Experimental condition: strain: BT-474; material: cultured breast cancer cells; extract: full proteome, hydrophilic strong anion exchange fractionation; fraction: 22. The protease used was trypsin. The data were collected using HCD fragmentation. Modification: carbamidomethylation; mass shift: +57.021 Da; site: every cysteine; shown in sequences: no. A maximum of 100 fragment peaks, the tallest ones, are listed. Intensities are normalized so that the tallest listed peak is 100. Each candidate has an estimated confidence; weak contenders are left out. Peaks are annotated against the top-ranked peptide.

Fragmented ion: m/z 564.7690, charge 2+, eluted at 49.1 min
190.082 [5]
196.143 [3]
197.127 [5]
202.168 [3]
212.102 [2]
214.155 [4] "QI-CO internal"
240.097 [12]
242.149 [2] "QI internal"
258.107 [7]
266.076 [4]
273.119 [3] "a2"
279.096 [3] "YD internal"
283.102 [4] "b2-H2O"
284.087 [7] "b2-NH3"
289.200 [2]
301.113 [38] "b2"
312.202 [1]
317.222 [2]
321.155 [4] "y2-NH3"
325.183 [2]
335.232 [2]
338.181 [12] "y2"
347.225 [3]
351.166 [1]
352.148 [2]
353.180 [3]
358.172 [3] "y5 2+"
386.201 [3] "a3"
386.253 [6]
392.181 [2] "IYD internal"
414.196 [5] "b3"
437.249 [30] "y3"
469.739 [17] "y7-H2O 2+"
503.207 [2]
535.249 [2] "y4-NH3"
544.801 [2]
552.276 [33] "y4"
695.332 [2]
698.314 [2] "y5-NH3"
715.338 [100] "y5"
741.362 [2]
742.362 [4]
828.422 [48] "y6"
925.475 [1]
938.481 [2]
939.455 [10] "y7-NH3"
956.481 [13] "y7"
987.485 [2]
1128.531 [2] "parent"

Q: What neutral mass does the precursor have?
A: Computed: 1127.523 Da. Method: (m/z − 1.00728) × 2.

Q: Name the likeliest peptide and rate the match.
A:
1) [Carbamyl]-EQIYDVYR | 0.99

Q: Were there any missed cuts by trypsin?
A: Missed cleavages: none.

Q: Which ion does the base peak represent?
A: You are looking at y5 at m/z 715.338, which corresponds to the last 5 residues (YDVYR), charge 1+.

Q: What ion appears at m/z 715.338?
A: Peak at m/z 715.338, assigned y5: the last 5 residues (YDVYR), charge 1+.

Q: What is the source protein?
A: Eukaryotic initiation factor 4A-III (EIF4A3, P38919), residues 199 to 206.